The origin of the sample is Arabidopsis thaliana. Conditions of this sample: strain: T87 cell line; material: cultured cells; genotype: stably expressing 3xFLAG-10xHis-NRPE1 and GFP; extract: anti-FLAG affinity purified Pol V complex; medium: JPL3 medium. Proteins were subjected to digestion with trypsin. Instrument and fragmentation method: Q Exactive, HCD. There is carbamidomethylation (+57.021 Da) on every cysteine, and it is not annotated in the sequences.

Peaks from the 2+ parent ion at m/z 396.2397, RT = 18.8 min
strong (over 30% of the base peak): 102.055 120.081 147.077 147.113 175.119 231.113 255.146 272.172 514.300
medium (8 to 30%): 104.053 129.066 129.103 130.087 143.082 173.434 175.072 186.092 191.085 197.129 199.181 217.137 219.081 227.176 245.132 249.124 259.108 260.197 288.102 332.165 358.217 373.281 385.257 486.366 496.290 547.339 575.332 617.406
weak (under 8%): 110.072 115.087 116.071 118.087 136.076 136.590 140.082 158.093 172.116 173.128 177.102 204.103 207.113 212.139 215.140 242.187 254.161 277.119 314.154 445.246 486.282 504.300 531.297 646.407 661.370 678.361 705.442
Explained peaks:
- 147.113: y1
- 260.197: y2
- 373.281: y3
- 486.366: y4
- 617.406: y5
- 175.072: b2
- 129.103: y1-H2O
- 130.087: y1-NH3
- 242.187: y2-H2O
- 288.102: b3-H2O
- 147.077: a2
- 104.053: M immonium
First choice: SSMILIK (confidence 0.99)
Theoretical neutral mass: 790.4623 Da
Matched intensity: 20%
Observed mass: 790.465 Da